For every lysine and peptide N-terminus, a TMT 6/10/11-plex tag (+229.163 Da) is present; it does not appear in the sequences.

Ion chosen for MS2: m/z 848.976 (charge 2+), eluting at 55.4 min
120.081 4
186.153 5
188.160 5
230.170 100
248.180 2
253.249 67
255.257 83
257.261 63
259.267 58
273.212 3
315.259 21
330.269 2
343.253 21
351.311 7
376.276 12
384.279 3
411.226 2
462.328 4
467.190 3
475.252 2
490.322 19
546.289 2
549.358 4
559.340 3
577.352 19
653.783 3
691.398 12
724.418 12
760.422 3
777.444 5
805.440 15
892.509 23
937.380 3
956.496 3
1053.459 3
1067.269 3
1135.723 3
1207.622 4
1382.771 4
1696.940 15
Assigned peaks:
376.276  y1
724.418  y4
892.509  y6
343.253  b1
490.322  b2
577.352  b3
691.398  b4
805.440  b5
1207.622  b9
777.444  y5-H2O
559.340  b3-H2O
956.496  b7-NH3
315.259  a1
462.328  a2
549.358  a3
1696.940  precursor
120.081  imm. F
230.170  whole tag
Likeliest peptide: IFSNNPAFSNK (99%)
Calculated mass: 1695.9350 Da
Backbone bonds with an ion: 8 of 10
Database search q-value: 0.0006
Protein: p54 protein (p54, O49927)
Location: 293-303
Taxon: Pisum sativum
Specificity: one end was not made by the enzyme
Stretches of unproven order: P6-A7, F8-S9

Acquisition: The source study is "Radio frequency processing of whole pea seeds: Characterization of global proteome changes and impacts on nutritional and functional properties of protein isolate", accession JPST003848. The sample is from Lathyrus oleraceus subsp. oleraceus. Recorded for this sample: material: seed protein isolate. Enzyme used for proteolysis: trypsin. The instrument was Q Exactive.